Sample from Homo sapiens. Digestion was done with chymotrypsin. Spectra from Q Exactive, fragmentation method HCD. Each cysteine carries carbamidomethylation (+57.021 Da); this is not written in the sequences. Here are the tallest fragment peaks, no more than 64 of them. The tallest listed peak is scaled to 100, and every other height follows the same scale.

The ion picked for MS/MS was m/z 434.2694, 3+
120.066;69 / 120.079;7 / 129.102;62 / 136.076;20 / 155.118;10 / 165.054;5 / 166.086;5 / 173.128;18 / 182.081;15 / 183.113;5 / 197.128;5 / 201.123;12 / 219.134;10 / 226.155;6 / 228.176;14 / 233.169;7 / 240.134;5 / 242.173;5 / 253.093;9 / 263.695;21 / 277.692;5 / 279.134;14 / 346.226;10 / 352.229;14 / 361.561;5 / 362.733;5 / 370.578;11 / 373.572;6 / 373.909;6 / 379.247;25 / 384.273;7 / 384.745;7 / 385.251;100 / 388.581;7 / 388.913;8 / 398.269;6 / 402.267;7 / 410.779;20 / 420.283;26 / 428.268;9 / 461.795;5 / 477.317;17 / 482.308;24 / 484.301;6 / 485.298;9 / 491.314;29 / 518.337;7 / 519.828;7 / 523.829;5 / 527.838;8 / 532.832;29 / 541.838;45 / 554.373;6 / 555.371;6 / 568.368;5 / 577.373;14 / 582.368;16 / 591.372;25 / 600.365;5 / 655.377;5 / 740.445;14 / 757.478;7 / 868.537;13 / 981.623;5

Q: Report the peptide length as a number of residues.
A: 12 residues.

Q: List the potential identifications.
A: VRKVAGEKITVT (prob. 99%)

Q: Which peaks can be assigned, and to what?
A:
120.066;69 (y1) / 120.079;7 (b2-17^2+) / 129.102;62 (unassigned) / 136.076;20 (unassigned) / 155.118;10 (unassigned) / 165.054;5 (unassigned) / 166.086;5 (unassigned) / 173.128;18 (unassigned) / 182.081;15 (unassigned) / 183.113;5 (unassigned) / 197.128;5 (unassigned) / 201.123;12 (y2-18) / 219.134;10 (y2) / 226.155;6 (unassigned) / 228.176;14 (unassigned) / 233.169;7 (b4-18^2+) / 240.134;5 (unassigned) / 242.173;5 (b4^2+) / 253.093;9 (unassigned) / 263.695;21 (unassigned) / 277.692;5 (b5^2+) / 279.134;14 (unassigned) / 346.226;10 (unassigned) / 352.229;14 (unassigned) / 361.561;5 (unassigned) / 362.733;5 (unassigned) / 370.578;11 (unassigned) / 373.572;6 (unassigned) / 373.909;6 (unassigned) / 379.247;25 (unassigned) / 384.273;7 (b3) / 384.745;7 (unassigned) / 385.251;100 (unassigned) / 388.581;7 (unassigned) / 388.913;8 (unassigned) / 398.269;6 (unassigned) / 402.267;7 (unassigned) / 410.779;20 (unassigned) / 420.283;26 (unassigned) / 428.268;9 (p-18^3+) / 461.795;5 (unassigned) / 477.317;17 (unassigned) / 482.308;24 (b9-18^2+) / 484.301;6 (unassigned) / 485.298;9 (unassigned) / 491.314;29 (b9^2+) / 518.337;7 (unassigned) / 519.828;7 (unassigned) / 523.829;5 (unassigned) / 527.838;8 (unassigned) / 532.832;29 (b10-18^2+) / 541.838;45 (b10^2+) / 554.373;6 (b5) / 555.371;6 (unassigned) / 568.368;5 (unassigned) / 577.373;14 (unassigned) / 582.368;16 (b11-18^2+) / 591.372;25 (b11^2+) / 600.365;5 (unassigned) / 655.377;5 (unassigned) / 740.445;14 (b7) / 757.478;7 (unassigned) / 868.537;13 (b8) / 981.623;5 (b9)

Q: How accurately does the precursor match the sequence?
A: Theoretical m/z = 434.2698, thus error = -0.8 ppm.

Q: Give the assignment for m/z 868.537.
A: The m/z 868.537 peak is b8, meaning the first 8 residues (VRKVAGEK), charge 1+.

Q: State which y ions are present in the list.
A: y1 and y2.